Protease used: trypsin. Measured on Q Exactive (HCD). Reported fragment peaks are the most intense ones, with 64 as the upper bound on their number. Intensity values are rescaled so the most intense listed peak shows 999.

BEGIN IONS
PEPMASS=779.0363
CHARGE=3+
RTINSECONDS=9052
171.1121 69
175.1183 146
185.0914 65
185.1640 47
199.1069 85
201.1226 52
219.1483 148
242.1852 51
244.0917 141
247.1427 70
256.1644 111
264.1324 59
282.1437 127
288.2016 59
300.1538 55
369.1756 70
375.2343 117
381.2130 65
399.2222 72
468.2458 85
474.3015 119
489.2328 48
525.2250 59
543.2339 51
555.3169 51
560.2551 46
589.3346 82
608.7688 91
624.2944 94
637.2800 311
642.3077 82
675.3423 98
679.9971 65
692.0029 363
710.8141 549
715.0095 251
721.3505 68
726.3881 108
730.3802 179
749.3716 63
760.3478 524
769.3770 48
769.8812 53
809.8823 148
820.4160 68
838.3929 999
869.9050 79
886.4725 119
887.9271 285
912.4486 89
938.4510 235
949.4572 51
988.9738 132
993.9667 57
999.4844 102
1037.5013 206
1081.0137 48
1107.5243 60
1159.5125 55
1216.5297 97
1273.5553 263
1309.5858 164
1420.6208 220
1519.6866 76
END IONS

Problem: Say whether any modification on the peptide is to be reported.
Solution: Yes, this peptide has carbamidomethylation on C14.

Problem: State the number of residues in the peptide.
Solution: 23 residues long.

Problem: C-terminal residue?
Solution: It is arginine (R).

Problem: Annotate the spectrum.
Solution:
ion	m/z
y16(2+)	838.39
y13(2+)	710.81
y14(2+)	760.35
y20(3+)	692.00
y12(2+)	637.28
y17(2+)	887.93
y12	1273.56
y18(2+)	938.45
y13	1420.62
y20(2+)	1037.50
y15(2+)	809.88
internal VF-CO	219.15
y1	175.12
b3-H2O	244.09
y19(2+)	988.97
internal PTT-H2O	282.14
y4	474.30
y3	375.23
internal VGV	256.16
y6	726.39
y9	999.48
y11	1216.53
y11(2+)	608.77
y8	912.45
internal PT	199.11
b7-H2O	642.31
y14	1519.69
internal PTTV	399.22
internal VF	247.14
internal PT-CO	171.11
internal SP	185.09
y2	288.20
y10	1159.51
internal PTT	300.15
internal TV	201.12
b6-H2O	543.23

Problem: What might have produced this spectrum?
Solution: SSSPTTVGVVFGGC[Carbamidomethyl]SGEHDVSIR [99%]